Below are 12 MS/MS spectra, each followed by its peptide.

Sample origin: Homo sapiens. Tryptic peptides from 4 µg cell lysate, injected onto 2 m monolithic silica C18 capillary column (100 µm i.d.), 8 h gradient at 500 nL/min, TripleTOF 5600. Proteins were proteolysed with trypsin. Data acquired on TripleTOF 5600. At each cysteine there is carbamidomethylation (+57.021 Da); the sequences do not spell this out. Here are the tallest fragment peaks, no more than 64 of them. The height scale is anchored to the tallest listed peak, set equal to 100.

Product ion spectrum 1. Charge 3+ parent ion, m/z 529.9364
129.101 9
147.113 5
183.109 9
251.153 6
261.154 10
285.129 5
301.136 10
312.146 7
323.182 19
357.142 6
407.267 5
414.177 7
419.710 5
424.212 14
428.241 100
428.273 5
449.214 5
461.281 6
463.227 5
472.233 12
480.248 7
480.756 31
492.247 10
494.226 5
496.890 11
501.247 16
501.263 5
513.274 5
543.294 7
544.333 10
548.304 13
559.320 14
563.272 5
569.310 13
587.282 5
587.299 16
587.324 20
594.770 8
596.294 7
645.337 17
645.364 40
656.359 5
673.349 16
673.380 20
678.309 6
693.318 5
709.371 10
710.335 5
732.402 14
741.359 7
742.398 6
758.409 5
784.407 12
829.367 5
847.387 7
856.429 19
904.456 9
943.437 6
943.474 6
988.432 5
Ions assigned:
  147.11 y1
  261.15 y2
  461.28 y4
  548.30 y5
  645.36 y6
  323.18 y6++
  732.40 y7
  424.21 y8++
  501.25 y10++
  587.32 b5
  856.43 b8
  943.44 b9
  472.23 b9++
  129.10 y1-H2O
  492.25 y10-H2O++
  569.31 b5-H2O
  419.71 b8-H2O++
  463.23 b9-H2O++
  559.32 a5
  357.14 internal-PGDS
First choice: LRESTPGDSPSTVNK (firm, 99%)
Bond coverage: 8 of 14
Measured neutral mass: 1586.787 Da
Order not fixed by the main ion series: L1-T5, P6-G7, T12-V13

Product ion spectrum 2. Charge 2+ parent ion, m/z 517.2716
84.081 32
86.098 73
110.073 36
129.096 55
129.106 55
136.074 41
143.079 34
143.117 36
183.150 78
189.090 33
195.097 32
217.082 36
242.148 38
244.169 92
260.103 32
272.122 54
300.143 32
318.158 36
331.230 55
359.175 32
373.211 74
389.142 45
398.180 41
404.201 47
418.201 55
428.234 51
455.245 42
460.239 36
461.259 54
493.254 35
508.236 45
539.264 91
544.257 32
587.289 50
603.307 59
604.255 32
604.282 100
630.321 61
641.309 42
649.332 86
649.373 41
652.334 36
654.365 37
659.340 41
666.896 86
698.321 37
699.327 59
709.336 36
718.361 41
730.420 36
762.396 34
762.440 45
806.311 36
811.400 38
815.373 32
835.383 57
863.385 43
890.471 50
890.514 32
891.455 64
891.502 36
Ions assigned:
  493.25 y4
  649.33 y6
  762.44 y7
  891.46 y8
  143.08 b2
  272.12 b3
  86.10 immonium L/I
First choice: AAELGVNFGR (good, 90%)
Bond coverage: 4 of 9
Measured neutral mass: 1032.529 Da
Order not fixed by the main ion series: G5-V6, N7-R10

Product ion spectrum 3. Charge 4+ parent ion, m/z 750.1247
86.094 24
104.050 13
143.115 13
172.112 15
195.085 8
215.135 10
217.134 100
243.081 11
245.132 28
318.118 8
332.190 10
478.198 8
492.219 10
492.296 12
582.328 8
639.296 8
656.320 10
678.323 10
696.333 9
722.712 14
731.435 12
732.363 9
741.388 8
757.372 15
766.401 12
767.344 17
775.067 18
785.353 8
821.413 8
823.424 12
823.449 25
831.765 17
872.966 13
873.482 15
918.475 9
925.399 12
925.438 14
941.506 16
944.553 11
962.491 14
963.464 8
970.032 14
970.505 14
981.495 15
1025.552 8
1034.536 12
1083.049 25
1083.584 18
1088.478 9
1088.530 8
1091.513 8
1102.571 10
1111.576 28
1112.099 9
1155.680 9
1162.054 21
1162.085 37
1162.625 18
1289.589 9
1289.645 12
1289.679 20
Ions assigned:
  492.30 y4
  821.41 y7
  1289.65 y11
  823.42 y14++
  872.97 y15++
  941.51 y16++
  1034.54 y18++
  1083.05 y19++
  1111.58 y20++
  741.39 y20+++
  1162.09 y21++
  775.07 y21+++
  831.77 y23+++
  918.48 y25+++
  245.13 b2
  1102.57 y20-H2O++
  217.13 a2
  86.09 immonium L/I
First choice: MLEMGITGPEGHVLSRPEELEAEAVFR (good, 90%)
Bond coverage: 12 of 26
Measured neutral mass: 2996.470 Da
Order not fixed by the main ion series: M1-L2, E3-M4, G5-I6, E10-G11, L14-R16, P17-L20, E21-E23, A24-R27

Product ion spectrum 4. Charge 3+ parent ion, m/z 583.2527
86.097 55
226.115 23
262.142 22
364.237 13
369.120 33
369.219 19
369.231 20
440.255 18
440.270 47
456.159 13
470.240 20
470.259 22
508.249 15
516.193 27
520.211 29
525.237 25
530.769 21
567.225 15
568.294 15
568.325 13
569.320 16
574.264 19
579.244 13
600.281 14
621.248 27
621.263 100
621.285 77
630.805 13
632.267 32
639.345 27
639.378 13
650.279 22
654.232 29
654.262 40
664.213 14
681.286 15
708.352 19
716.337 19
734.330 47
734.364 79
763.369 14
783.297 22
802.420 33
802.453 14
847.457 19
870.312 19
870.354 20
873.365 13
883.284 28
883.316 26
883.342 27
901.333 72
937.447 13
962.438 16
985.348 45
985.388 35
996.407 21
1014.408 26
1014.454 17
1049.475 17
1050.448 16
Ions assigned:
  262.14 y2
  621.26 y5
  734.36 y6
  847.46 y7
  226.12 b2
  901.33 b8
  1014.41 b9
  716.34 y6-H2O
  369.12 b3-NH3
  883.32 b8-H2O
  996.41 b9-H2O
  516.19 internal-PSESD
  86.10 immonium L/I
First choice: QPCPSESDIITEEDK (good, 90%)
Bond coverage: 5 of 14
Measured neutral mass: 1746.736 Da
Order not fixed by the main ion series: Q1-P2, C3-D8, T11-E13, D14-K15

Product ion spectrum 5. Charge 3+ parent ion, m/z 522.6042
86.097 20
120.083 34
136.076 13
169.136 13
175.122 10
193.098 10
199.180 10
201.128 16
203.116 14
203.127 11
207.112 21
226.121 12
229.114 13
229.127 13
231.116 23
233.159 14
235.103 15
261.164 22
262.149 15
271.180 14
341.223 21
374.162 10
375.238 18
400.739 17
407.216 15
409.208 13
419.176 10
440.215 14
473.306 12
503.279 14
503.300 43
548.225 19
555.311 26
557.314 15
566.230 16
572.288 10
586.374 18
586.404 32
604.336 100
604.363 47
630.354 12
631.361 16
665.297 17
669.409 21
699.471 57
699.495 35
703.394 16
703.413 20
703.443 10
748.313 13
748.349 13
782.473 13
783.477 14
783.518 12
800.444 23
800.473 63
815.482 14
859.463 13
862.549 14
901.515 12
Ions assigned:
  175.12 y1
  375.24 y3
  503.30 y5
  604.34 y6
  703.41 y7
  800.47 y8
  400.74 y8++
  901.52 y9
  566.23 b5
  665.30 b6
  271.18 y2-NH3
  419.18 b4-H2O
  548.23 b5-H2O
  748.35 b7-H2O
  86.10 immonium L/I
  120.08 immonium F
First choice: MGFTEVTPVTGASLR (firm, 99%)
Bond coverage: 8 of 14
Measured neutral mass: 1564.791 Da
Order not fixed by the main ion series: M1-E5, G11-A12, S13-L14

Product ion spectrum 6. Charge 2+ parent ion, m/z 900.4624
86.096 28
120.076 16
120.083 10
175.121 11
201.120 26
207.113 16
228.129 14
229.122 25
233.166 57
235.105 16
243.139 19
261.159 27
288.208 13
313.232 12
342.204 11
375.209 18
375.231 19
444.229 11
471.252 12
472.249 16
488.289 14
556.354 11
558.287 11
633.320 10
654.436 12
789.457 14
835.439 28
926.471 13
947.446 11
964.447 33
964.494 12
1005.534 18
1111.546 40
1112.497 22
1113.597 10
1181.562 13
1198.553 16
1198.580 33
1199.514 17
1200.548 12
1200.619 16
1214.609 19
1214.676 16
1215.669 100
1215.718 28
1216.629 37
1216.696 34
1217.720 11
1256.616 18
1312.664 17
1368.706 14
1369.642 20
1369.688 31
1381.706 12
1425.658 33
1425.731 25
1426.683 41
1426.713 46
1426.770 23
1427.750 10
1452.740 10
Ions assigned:
  175.12 y1
  288.21 y2
  375.23 y3
  633.32 y5
  964.45 y8
  1111.55 y9
  1198.55 y10
  1425.66 y13
  261.16 b2
  488.29 b5
  947.45 y8-NH3
  233.17 a2
  86.10 immonium L/I
  120.08 immonium F
First choice: LFIGGLSFETTEESLR picked at isotope +1 (good, 90%)
Bond coverage: 10 of 15
Measured neutral mass: 1798.910 Da (M+1 peak)
Order not fixed by the main ion series: L1-F2, E9-T11

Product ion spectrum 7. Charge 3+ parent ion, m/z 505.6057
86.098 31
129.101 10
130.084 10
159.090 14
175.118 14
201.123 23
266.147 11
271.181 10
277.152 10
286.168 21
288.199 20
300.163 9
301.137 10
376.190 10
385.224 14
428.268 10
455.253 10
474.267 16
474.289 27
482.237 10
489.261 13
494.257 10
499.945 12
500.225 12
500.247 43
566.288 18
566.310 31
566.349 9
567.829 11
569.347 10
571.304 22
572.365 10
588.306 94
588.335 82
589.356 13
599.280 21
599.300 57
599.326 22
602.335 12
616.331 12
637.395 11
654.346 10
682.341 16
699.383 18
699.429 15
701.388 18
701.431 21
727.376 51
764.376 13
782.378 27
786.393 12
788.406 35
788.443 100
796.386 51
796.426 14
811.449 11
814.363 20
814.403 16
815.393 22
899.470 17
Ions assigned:
  175.12 y1
  288.20 y2
  474.29 y3
  588.34 y4
  788.44 y6
  385.22 b3
  500.25 b4
  599.33 b5
  300.16 b5++
  727.38 b6
  814.40 b7
  271.18 y2-NH3
  571.30 y4-NH3
  899.47 y7-NH3
  482.24 b4-H2O
  796.39 b7-H2O
  699.38 a6
  201.12 internal-SI
  86.10 immonium L/I
  159.09 immonium W
First choice: LRDDVQSINWLR (firm, 99%)
Bond coverage: 9 of 11
Measured neutral mass: 1513.795 Da
Order not fixed by the main ion series: L1-D3

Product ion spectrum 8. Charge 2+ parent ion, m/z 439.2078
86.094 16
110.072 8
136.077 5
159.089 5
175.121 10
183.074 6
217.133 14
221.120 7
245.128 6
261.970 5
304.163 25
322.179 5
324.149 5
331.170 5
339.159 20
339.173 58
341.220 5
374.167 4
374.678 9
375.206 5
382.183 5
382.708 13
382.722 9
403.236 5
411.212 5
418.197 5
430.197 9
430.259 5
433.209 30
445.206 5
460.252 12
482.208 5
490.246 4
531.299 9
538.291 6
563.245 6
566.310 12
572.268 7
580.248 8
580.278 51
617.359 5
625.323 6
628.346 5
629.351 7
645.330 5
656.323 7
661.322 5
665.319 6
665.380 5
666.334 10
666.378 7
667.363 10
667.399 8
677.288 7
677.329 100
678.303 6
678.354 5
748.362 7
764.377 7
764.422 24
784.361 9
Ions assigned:
  175.12 y1
  304.16 y2
  433.21 y3
  580.28 y4
  677.33 y5
  748.36 y6
  374.68 y6++
  445.21 b4
  563.25 y4-NH3
  183.07 b2-H2O
  430.20 p-H2O++
First choice: [Acetyl]-SAPFEER (firm, 99%)
Bond coverage: 6 of 6
Measured neutral mass: 876.401 Da
Order not fixed by the main ion series: none

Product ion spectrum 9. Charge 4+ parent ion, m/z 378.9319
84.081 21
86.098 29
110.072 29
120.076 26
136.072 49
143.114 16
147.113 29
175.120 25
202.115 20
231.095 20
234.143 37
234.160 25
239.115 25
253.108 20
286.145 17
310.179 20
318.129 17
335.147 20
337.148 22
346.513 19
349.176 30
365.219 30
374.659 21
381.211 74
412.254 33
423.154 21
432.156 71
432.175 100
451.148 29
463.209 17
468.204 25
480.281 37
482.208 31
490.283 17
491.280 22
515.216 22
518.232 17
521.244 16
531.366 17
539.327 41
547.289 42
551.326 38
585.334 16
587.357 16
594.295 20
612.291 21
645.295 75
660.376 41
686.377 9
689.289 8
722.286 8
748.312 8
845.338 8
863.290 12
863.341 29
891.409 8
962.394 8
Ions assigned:
  147.11 y1
  234.14 y2
  381.21 y3
  480.28 y4
  551.33 y5
  253.11 b4++
  748.31 b7
  374.66 b7++
  863.34 b8
  432.18 b8++
  962.39 b9
  423.15 b8-H2O++
  239.12 a2
  84.08 immonium K-NH3
  110.07 immonium H
First choice: HETHGGEDVAVFSK (firm, 99%)
Bond coverage: 8 of 13
Measured neutral mass: 1511.698 Da
Order not fixed by the main ion series: H1-H4, G5-E7

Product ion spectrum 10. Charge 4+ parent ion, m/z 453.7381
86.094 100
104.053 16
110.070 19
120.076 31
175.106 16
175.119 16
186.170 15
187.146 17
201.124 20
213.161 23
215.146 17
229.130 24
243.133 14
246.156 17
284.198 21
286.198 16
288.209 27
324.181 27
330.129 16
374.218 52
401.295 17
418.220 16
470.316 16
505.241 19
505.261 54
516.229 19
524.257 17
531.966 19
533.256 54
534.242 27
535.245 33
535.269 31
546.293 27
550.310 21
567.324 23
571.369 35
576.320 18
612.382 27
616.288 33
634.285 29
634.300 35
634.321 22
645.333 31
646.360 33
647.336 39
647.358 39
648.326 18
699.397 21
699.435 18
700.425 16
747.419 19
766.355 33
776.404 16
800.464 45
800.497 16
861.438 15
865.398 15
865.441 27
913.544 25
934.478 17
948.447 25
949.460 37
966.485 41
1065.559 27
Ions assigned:
  175.12 y1
  246.16 y2
  374.22 y4
  505.26 y5
  634.30 y6
  766.36 b7
  865.44 b8
  966.49 b9
  1065.56 b10
  229.13 y2-NH3
  616.29 y6-H2O
  948.45 b9-H2O
  645.33 b12-H2O++
  201.12 a2
  86.09 immonium L/I
  104.05 immonium M
  110.07 immonium H
First choice: LDTHPAMVTVLEMGAAR (good, 90%)
Bond coverage: 9 of 16
Measured neutral mass: 1810.923 Da
Order not fixed by the main ion series: L1-M7, G14-A15

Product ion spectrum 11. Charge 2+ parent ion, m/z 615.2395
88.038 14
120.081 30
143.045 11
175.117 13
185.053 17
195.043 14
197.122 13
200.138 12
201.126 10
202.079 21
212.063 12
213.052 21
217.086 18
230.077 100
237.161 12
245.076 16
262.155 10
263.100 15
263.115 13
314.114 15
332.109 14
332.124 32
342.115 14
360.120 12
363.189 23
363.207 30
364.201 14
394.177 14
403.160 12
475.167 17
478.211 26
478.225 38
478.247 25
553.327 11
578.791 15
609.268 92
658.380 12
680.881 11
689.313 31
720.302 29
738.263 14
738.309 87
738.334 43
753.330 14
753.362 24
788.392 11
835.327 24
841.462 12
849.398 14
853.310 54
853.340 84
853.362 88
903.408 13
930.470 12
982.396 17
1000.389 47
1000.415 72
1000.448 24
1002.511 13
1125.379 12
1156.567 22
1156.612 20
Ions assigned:
  175.12 y1
  262.16 y2
  478.23 y4
  609.27 y5
  738.31 y6
  853.34 y7
  1000.42 y8
  230.08 b2
  720.30 y6-H2O
  835.33 y7-H2O
  982.40 y8-H2O
  212.06 b2-H2O
  213.05 b2-NH3
  360.12 b3-NH3
  88.04 a1
  202.08 a2
  245.08 internal-DE
  120.08 immonium F
First choice: DNFDEMDTSR (firm, 99%)
Bond coverage: 7 of 9
Measured neutral mass: 1228.464 Da
Order not fixed by the main ion series: D1-N2, D7-T8

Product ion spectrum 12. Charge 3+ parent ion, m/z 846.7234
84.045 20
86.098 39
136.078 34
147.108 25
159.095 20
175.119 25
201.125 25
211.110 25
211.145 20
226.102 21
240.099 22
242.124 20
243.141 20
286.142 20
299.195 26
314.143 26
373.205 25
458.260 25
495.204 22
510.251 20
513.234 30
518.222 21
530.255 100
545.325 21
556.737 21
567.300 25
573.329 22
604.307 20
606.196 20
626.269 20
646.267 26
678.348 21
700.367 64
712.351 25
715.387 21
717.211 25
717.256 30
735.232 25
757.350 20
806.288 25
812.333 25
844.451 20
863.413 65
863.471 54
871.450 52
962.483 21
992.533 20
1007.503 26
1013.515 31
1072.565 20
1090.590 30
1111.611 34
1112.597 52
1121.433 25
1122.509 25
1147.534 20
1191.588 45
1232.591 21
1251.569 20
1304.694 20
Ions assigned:
  175.12 y1
  530.26 y4
  700.37 y6
  863.41 y7
  962.48 y8
  1191.59 y10
  1304.69 y11
  735.23 b6
  806.29 b7
  513.23 y4-NH3
  84.05 immonium E-H2O
  86.10 immonium L/I
  136.08 immonium Y
First choice: EEACNMAWELLTQVYGIPEER (good, 90%)
Bond coverage: 9 of 20
Measured neutral mass: 2537.148 Da
Order not fixed by the main ion series: E1-M6, W8-L10, T12-Q13, G16-I17, P18-E20